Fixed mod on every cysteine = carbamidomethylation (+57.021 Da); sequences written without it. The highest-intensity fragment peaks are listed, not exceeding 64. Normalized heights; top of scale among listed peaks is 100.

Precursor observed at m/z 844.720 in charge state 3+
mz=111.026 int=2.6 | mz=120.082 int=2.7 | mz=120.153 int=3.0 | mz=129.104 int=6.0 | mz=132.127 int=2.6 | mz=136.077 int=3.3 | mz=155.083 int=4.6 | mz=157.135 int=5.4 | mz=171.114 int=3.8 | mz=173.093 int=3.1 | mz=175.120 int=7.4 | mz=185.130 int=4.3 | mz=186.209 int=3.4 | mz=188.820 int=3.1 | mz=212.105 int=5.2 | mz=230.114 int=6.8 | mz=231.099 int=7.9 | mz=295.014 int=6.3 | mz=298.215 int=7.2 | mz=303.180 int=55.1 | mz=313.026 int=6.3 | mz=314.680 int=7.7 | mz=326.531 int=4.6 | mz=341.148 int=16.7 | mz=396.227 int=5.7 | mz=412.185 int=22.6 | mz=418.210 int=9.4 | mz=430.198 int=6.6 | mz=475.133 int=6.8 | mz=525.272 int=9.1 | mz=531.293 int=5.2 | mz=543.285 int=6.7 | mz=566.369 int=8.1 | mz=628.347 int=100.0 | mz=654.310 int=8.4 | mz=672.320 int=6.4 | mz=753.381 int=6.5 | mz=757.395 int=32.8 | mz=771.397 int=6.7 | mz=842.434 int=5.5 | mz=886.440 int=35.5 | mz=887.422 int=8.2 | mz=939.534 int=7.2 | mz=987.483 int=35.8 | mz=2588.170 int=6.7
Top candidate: ETAGALEVADDEDTQTEEPLDQR
Assignment confidence: very high, 99%
Mods: none | Formula: C102H162N28O47 | Theoretical neutral mass: 2531.1147 Da | Bond coverage: 14 of 22 | From protein: Doublecortin domain-containing protein 2B (DCDC2B, A2VCK2) | Residues: 297-319 | Stretches of unproven order: E1-T2, A3-A5, D10-Q15
Fragment matches: internal TA-H2O = 155.083 | internal AL-CO = 157.135 | internal VA = 171.114 | internal TA = 173.093 | y1 = 175.120 | internal AL = 185.130 | internal TQ-H2O = 212.105 | internal TQ = 230.114 | b2 = 231.099 | y2 = 303.180 | y5^2 = 314.680 | b4-H2O = 341.148 | b5-H2O = 412.185 | y3 = 418.210 | b5 = 430.198 | internal DDED = 475.133 | b6-H2O = 525.272 | y4 = 531.293 | b6 = 543.285 | y5 = 628.347 | b7-H2O = 654.310 | b7 = 672.320 | b8-H2O = 753.381 | y6 = 757.395 | b8 = 771.397 | b9 = 842.434 | y7 = 886.440 | y8 = 987.483

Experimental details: Species: Homo sapiens. Proteolysis: trypsin. How were the ions fragmented? By HCD.